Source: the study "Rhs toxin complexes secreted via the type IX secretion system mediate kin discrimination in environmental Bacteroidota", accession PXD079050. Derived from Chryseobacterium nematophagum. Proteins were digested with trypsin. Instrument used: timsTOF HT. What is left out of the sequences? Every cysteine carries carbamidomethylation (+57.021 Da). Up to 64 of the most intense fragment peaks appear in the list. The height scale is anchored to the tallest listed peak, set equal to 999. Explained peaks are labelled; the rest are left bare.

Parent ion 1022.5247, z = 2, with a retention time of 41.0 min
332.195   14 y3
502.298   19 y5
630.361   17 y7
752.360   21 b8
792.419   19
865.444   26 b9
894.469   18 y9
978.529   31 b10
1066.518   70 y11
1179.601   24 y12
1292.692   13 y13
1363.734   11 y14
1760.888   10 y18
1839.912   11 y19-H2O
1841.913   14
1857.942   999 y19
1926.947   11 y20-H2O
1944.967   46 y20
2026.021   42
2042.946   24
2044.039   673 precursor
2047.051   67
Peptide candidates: {"VSPPEGNALIGDTYGAGIANK": "very high, 99%"}
Modified residues: none | Error: +3.7 ppm | Explained intensity: 92% | Cleavages seen: 11 of 20 | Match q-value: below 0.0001 | Protein: DUF4920 domain-containing protein (D1632_11780, A0A3M7L6D8) | Measured neutral mass: 2043.035 Da | Residues the ladder does not order: P4-N7, G11-D12, T13-Y14, G15-A16, G17-I18, A19-K21